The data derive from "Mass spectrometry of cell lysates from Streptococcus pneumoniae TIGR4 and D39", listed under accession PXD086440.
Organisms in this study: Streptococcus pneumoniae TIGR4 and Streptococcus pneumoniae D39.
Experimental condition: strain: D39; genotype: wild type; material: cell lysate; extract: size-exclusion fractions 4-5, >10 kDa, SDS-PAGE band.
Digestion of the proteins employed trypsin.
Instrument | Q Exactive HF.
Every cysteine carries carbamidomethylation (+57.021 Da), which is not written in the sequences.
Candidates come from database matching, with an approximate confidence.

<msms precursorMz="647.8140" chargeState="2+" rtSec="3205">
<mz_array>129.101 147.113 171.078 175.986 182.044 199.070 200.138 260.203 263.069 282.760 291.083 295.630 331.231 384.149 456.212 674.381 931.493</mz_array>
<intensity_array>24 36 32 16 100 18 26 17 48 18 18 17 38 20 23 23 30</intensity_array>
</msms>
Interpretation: DM[Oxidation]TGSLDEVAIK, probability 90%
Explained intensity: 43%
Bonds covered: 5 of 11
Organism: Streptococcus pneumoniae
Observed mass: 1293.613 Da
Order taken from the database: D1-M2, G4-L6, D7-V9, A10-I11
Assigned peaks:
ion	m/z
y1-H2O	129.101
y1	147.113
b2-CH4SO	199.070
b2	263.069
y3	331.231
y6	674.381
y9	931.493